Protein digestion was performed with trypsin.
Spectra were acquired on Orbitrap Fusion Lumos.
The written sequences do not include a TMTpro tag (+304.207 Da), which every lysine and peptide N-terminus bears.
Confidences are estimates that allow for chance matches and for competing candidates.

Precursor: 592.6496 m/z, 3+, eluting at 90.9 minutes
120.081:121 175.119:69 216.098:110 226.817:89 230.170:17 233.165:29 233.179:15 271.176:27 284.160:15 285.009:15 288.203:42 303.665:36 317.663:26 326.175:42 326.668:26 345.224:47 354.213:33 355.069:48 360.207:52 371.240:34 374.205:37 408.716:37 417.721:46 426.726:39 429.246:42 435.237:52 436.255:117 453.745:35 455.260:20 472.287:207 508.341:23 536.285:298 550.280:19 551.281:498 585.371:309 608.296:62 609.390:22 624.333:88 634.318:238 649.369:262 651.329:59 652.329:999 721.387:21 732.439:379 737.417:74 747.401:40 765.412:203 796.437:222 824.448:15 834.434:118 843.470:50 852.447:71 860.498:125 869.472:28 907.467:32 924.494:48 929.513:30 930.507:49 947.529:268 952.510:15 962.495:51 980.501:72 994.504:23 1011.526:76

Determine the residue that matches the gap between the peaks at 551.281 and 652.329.
Observed 101.048, residue mass 101.048, matched to threonine (T).

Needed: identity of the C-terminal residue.
Residue: arginine (R).

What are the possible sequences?
MDTISQFLTM(+15.99)IR, probability 0.99

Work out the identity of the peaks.
Imm-F at 120.081; y1+ at 175.119; int(SQ) at 216.098; y2-NH3+ at 271.176; y2+ at 288.203; y3-CH4SO+ at 371.240; y3+ at 435.237; b1+ at 436.255; y7-H2O++ at 453.745; y4-CH4SO+ at 472.287; y4+ at 536.285; b2+ at 551.281; y5-CH4SO+ at 585.371; a3+ at 624.333; b3-H2O+ at 634.318; y5+ at 649.369; b3+ at 652.329; y6-CH4SO+ at 732.439; a4+ at 737.417; b4-H2O+ at 747.401; b4+ at 765.412; y6+ at 796.437; a5+ at 824.448; b5-H2O+ at 834.434; b5+ at 852.447; y7-CH4SO+ at 860.498; y7-NH3+ at 907.467; y7+ at 924.494; y8-CH4SO+ at 947.529; a6+ at 952.510; b6-H2O+ at 962.495; b6+ at 980.501; y8-NH3+ at 994.504; y8+ at 1011.526

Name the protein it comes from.
Small ribosomal subunit protein uS8 (rpsH, Q6MJ26), residues 1 to 12.

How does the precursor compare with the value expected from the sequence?
theoretical_mz=592.6500; error=-0.7 ppm.

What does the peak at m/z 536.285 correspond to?
m/z 536.285 is labelled y4+, which refers to the last 4 residues (TMIR), charge 1+.

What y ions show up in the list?
y1, y2, y3, y4, y5, y6, y7 and y8.